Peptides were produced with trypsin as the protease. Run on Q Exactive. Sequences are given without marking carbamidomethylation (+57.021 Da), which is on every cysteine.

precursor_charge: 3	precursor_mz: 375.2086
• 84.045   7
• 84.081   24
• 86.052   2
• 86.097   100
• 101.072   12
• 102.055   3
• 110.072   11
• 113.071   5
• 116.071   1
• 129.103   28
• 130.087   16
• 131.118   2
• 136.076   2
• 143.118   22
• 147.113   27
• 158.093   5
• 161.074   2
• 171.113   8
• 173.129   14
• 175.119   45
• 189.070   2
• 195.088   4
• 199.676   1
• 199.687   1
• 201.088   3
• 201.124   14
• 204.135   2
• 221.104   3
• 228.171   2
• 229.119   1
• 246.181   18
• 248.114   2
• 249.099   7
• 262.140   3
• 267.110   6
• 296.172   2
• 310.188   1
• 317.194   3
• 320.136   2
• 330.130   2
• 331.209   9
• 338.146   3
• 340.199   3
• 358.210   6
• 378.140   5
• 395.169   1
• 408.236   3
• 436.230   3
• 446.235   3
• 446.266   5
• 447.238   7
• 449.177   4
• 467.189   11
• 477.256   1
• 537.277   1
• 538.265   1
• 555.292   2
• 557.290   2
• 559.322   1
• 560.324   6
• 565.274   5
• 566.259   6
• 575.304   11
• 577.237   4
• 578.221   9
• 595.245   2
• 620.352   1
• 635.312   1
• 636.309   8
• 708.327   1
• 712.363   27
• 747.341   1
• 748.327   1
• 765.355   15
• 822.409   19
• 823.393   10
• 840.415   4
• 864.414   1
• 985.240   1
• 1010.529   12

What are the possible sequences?
LGLQHEAEVK (confidence 99%)

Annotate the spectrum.
immonium L/I = 86.097; y1-H2O = 129.103; y1 = 147.113; y6 = 712.363; immonium K-NH3 = 84.081; a2 = 143.118; y7-H2O = 822.409; y2 = 246.181; y1-NH3 = 130.087; internal EV-CO = 201.124; immonium Q = 101.072; y9 = 1010.529; y5 = 575.304; immonium H = 110.072; internal HEAE = 467.189; y7-NH3 = 823.393; b2 = 171.113; immonium E-H2O = 84.045; internal HE-H2O = 249.099; internal HE = 267.110; y4 = 446.266; y7 = 840.415; immonium E = 102.055; internal GLQH = 436.230; internal EA = 201.088; internal HEA = 338.146; y2-H2O = 228.171; internal EAE = 330.130; internal HEA-H2O = 320.136; y5-H2O = 557.290; internal EV = 229.119; y8^2+ = 477.256; internal QHE = 395.169

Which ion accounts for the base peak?
It is immonium L/I at m/z 86.097: the immonium ion of leucine or isoleucine.

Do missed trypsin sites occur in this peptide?
No.